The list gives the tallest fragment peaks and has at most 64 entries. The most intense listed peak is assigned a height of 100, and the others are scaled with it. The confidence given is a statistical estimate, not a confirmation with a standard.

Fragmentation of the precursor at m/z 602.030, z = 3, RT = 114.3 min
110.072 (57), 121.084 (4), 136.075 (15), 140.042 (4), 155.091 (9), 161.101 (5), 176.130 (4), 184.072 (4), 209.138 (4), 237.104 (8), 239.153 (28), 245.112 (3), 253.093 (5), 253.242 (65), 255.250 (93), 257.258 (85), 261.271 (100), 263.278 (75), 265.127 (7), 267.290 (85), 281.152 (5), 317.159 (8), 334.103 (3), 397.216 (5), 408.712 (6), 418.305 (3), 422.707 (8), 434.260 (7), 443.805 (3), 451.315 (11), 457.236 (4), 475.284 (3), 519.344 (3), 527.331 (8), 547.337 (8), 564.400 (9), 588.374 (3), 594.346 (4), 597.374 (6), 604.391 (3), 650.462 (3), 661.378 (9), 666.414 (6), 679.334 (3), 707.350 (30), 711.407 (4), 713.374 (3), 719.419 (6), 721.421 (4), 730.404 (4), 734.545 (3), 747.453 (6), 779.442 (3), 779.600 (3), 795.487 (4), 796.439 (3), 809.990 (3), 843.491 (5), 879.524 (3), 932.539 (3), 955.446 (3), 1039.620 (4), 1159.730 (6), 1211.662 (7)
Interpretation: (+304.21)-GTEDHLLGILK(+304.21)
Conf.: 0.55
Close rivals: n/a
Measured neutral mass: 1803.068 Da
Ions assigned: 110.072 imm(H) | 422.707 b5^2 | 451.315 y1 | 564.400 y2 | 707.350 b4

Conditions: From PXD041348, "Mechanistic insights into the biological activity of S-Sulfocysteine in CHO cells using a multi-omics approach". Taxonomy: Cricetulus griseus. Experimental condition: run type: fraction series; strain: CHO-K1 GS; material: cells; extract: tryptic peptides, high pH reversed-phase fraction; fraction: fraction 3. The enzyme used for digestion was trypsin. What were the spectra measured on? timsTOF Pro.